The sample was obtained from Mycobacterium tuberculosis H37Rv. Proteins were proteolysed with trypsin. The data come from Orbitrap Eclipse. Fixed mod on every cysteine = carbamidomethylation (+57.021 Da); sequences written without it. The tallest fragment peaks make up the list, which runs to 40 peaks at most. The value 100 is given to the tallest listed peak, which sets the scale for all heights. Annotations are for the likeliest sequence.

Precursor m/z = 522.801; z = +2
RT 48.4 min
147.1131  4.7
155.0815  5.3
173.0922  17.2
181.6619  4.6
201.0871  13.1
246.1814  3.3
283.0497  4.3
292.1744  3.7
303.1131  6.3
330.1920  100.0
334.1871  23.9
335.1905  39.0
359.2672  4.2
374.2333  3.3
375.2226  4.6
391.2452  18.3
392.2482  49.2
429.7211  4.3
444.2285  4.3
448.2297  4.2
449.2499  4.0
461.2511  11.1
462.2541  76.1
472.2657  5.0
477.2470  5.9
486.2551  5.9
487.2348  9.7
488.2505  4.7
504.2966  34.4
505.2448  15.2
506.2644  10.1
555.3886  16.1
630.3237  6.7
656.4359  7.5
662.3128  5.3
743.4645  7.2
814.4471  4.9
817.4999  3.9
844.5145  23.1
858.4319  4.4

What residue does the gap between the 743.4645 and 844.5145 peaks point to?
The two peaks differ by 101.0500; this matches threonine (T), residue mass 101.0477.

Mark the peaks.
844.5145 [y8] | 173.0922 [a2] | 555.3886 [y5] | 201.0871 [b2] | 656.4359 [y6] | 743.4645 [y7] | 147.1131 [y1] | 359.2672 [y3] | 246.1814 [y2]

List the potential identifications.
AETSTPVLVK - firm

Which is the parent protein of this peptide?
Dihydroorotate dehydrogenase (quinone) (pyrD, P9WHL1), residues 203 to 212.

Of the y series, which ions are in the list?
y1, y2, y3, y5, y6, y7 and y8.